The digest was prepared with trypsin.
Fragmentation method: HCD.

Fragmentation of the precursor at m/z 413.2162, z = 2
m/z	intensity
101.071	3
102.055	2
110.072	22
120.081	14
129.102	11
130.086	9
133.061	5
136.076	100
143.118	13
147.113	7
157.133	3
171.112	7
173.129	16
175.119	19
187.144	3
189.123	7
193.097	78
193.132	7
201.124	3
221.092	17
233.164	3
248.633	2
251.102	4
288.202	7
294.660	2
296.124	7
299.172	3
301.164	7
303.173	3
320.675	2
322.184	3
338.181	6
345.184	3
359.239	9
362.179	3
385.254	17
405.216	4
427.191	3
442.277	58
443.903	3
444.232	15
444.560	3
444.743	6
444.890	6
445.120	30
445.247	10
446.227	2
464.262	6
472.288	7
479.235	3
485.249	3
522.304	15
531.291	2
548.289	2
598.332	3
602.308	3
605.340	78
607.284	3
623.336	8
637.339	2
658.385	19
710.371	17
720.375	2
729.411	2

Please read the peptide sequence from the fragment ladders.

Charge 2+ and m/z 413.2162 put the neutral mass of the precursor at 824.418 Da.

y series, reading in from the C-terminus, initial value water plus a proton (19.018):
y1 175.119: +156.101 = R
y2 288.202: +113.083 = L/I
y3 385.254: +97.052 = P
y4 442.277: +57.023 = G
y5 605.340: +163.063 = Y
Last y -> MH+ (whole peptide): 220.09 = a gap that could be G + Y

Reading, N- to C-terminus: {220.09}YGPLR (unresolved stretches are given as masses). Any L could be I.

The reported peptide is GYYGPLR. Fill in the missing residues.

220.09 = GY (calculated 220.085)
Its calculated mass is 824.418 Da, and the precursor gives 824.418.

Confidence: 98%
Fragment annotation:
ion	m/z
immonium Y	136.076
y1+	175.119
a2+	193.097
b2+	221.092
y2+	288.202
y5-NH3++	294.660
y5++	303.173
y3+	385.254
y4+	442.277
y5+	605.340